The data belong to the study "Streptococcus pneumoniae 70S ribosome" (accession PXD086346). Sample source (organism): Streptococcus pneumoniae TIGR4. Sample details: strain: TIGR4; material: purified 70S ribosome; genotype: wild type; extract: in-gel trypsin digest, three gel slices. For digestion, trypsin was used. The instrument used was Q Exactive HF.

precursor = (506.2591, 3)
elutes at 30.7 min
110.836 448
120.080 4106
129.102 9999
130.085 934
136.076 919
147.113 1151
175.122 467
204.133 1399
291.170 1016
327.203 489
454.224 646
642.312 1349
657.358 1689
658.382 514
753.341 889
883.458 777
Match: FKDDKLQSTYSGK
Chance of being right: 99%
Mods: none; Monoisotopic mass: 1515.7569 Da; Precursor mass error: -1.0 ppm; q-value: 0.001; Source protein: Signal peptidase I (lepB, O07344); Location: 112-124; Organism: Streptococcus pneumoniae; Neutral mass: 1515.755 Da
Assignments: y(1)-H2O 129.102, imm. F 120.080, y(2) 204.133, y(6) 642.312, y(1) 147.113, y(3) 291.170, y(1)-NH3 130.085, imm. Y 136.076, y(7)-NH3 753.341, y(8) 883.458, y(4) 454.224